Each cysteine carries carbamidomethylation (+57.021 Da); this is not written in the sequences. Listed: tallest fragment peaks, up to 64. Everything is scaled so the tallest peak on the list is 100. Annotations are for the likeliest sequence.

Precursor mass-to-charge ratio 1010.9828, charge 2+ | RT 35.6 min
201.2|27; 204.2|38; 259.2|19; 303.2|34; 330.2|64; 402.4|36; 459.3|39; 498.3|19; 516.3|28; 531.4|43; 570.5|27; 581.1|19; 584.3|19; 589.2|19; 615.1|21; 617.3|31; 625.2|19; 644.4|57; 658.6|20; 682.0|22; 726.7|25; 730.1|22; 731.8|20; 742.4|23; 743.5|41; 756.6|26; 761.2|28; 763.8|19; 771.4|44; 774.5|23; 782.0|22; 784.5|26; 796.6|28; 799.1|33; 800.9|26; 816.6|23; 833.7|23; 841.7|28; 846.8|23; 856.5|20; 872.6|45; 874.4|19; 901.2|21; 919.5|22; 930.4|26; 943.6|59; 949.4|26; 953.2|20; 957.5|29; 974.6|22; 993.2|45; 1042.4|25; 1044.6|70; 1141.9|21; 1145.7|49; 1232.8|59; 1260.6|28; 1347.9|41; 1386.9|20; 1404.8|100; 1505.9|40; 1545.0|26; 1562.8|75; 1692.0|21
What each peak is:
y2 +GK	204.2
y3 +V	303.2
y4 +V	402.4
y5 +E	531.4
y6 +I	644.4
y7 +V	743.5
y8 +E	872.6
y9 +A	943.6
y10 +T	1044.6
y11 +T	1145.7
y12 +S	1232.8
y13 +D	1347.9
y14 +G	1404.8
y15 +T	1505.9
y16 +G	1562.8
y16^2+	782.0
y17 +E	1692.0
y17^2+	846.8
b2 +[Acetyl]-SA	201.2
b3 +E	330.2
b4 +E	459.3
b5 +G	516.3
b6 +T	617.3
y14-18	1386.9
b5-18	498.3
b8-18	771.4
b13-18	1260.6
a6	589.2
a10	949.4
Plausible peptides:
* [Acetyl]-SAEEGTGDSTTAEVIEVVGK [0.99]
Chemical formula: C83H137N21O37
Theoretical neutral mass: 2019.9484 Da
Precursor error: +1.3 ppm
Explained intensity: 59%
Cleavages seen: 17 of 19

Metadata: The proteins had been digested by trypsin. The mass spectrometer was Orbitrap Fusion Lumos. Fragments were measured at unit resolution, so match them within 0.5 m/z.